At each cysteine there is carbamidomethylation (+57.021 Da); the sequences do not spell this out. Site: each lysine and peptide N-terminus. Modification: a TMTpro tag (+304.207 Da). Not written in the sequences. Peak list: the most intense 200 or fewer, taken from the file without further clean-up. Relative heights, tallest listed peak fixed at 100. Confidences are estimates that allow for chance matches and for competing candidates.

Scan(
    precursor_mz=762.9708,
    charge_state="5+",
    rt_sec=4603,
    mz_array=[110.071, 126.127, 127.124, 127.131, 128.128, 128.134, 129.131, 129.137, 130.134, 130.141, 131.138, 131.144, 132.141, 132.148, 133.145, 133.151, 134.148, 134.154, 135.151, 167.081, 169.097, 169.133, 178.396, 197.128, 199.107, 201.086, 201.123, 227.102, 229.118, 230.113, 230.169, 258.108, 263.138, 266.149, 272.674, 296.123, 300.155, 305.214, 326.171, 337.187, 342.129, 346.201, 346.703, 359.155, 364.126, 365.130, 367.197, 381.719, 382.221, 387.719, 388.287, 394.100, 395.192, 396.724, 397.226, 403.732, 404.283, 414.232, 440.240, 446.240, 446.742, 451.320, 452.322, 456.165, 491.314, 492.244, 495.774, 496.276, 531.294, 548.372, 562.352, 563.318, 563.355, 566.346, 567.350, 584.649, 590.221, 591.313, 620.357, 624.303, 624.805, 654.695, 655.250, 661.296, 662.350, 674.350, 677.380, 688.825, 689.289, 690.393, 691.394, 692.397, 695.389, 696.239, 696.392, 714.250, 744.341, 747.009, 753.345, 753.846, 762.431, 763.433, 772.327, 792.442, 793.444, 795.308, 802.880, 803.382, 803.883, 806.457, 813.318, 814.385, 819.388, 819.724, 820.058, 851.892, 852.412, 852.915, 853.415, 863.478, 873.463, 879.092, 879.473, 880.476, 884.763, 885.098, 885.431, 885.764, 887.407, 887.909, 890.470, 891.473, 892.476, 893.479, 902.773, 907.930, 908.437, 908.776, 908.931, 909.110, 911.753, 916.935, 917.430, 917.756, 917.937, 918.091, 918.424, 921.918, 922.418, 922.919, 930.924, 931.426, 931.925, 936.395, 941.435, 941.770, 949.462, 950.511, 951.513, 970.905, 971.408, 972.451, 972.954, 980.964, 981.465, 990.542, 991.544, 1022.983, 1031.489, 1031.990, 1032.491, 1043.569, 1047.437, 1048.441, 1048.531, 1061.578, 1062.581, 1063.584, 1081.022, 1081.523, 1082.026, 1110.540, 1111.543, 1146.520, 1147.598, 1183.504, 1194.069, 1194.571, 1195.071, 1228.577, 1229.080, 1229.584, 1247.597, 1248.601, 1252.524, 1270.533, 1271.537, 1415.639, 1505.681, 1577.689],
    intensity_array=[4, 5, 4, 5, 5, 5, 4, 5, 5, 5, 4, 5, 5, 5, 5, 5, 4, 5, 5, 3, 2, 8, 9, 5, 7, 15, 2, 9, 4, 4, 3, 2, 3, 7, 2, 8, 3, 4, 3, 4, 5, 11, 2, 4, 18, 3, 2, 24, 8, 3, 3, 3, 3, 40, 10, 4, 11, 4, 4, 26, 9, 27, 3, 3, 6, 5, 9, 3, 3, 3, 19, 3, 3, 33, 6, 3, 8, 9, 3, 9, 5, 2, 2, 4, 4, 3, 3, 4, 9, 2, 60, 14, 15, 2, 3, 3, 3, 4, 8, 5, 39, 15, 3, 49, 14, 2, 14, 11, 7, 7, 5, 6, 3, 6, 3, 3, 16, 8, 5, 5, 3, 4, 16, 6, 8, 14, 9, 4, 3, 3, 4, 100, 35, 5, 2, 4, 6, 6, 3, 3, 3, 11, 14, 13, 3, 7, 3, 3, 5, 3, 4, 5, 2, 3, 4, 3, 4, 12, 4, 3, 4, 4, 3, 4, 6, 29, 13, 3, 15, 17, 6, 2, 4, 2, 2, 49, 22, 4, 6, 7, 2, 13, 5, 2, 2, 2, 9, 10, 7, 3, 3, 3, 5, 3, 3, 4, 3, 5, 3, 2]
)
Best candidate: VSAEAEVAPVS[+79.9663]PEVTQEVVEEHCASPEDK
Match confidence: 99%
Chemical formula: C147[13C]14H259N36[15N]4O61PS
Calculated mass: 3809.8204 Da
Precursor mass error: -0.7 ppm
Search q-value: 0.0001
Protein's organism: Homo sapiens
Observed mass: 3809.818 Da
Order taken from the database: A5-E6, P9-S11, P12-E13
Matched peaks: {"451.320": "y1", "566.346": "y2", "695.389": "y3", "792.442": "y4", "396.724": "y4++", "879.473": "y5", "440.240": "y5++", "950.511": "y6", "1110.540": "y7", "1247.597": "y8", "624.303": "y8++", "688.825": "y9++", "1505.681": "y10", "753.345": "y10++", "802.880": "y11++", "852.412": "y12++", "916.935": "y13++", "980.964": "y14++", "1031.489": "y15++", "1081.022": "y16++", "1194.069": "y18++", "917.430": "y21+++", "404.283": "b1", "491.314": "b2", "562.352": "b3", "691.394": "b4", "891.473": "b6", "990.542": "b7", "1061.578": "b8", "677.380": "y3-H2O", "387.719": "y4-H2O++", "744.341": "y10-H2O++", "907.930": "y13-H2O++", "972.451": "y14-NH3++", "1022.983": "y15-NH3++", "1228.577": "y19-H3PO4++", "873.463": "b6-H2O", "1043.569": "b8-H2O", "863.478": "a6", "169.097": "int(AP)", "169.133": "int(PV-CO)", "197.128": "int(PV)", "199.107": "int(PE-CO)", "201.086": "int(AE)", "201.123": "int(VT)", "227.102": "int(PE)", "229.118": "int(EV)", "230.113": "int(TQ)", "258.108": "int(QE)", "300.155": "int(AEV)", "326.171": "int(PEV)", "342.129": "int(PED)", "359.155": "int(TQE)", "364.126": "int(PVS[+79.9663])", "394.100": "int(S[+79.9663]PE)", "456.165": "int(HCAS)", "590.221": "int(PVS[+79.9663]PE)", "689.289": "int(PVS[+79.9663]PEV)", "110.071": "immonium H", "305.214": "intact tag", "126.127": "reporter ion", "127.124": "reporter ion", "127.131": "reporter ion", "128.128": "reporter ion", "128.134": "reporter ion", "129.131": "reporter ion", "129.137": "reporter ion", "130.134": "reporter ion", "130.141": "reporter ion", "131.138": "reporter ion", "131.144": "reporter ion", "132.141": "reporter ion", "132.148": "reporter ion", "133.145": "reporter ion", "133.151": "reporter ion", "134.148": "reporter ion", "134.154": "reporter ion", "135.151": "reporter ion", "365.130": "int(PVS[+79.9663]) iso1", "397.226": "y4++ iso1", "452.322": "y1 iso1", "563.355": "b3 iso1", "567.350": "y2 iso1", "624.805": "y8++ iso1", "692.397": "b4 iso1", "696.392": "y3 iso1", "753.846": "y10++ iso1", "793.444": "y4 iso1", "803.382": "y11++ iso1", "803.883": "y11++ iso2", "852.915": "y12++ iso1", "853.415": "y12++ iso2", "880.476": "y5 iso1", "892.476": "b6 iso1", "893.479": "b6 iso2", "908.437": "y13-H2O++ iso1", "908.931": "y13-H2O++ iso2", "951.513": "y6 iso1", "972.954": "y14-NH3++ iso1", "981.465": "y14++ iso1", "991.544": "b7 iso1", "1031.990": "y15++ iso1", "1032.491": "y15++ iso2", "1062.581": "b8 iso1", "1063.584": "b8 iso2", "1081.523": "y16++ iso1", "1082.026": "y16++ iso2", "1111.543": "y7 iso1", "1194.571": "y18++ iso1", "1195.071": "y18++ iso2", "1229.080": "y19-H3PO4++ iso1", "1229.584": "y19-H3PO4++ iso2", "1248.601": "y8 iso1"}

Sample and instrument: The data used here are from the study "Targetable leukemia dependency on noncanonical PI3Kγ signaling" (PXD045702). The origin of the sample is Homo sapiens. Recorded for this sample: extract: phosphopeptide enrichment (Fe-NTA). Protein digestion was performed with trypsin. Note that the data were acquired on Orbitrap Fusion Lumos with HCD fragmentation.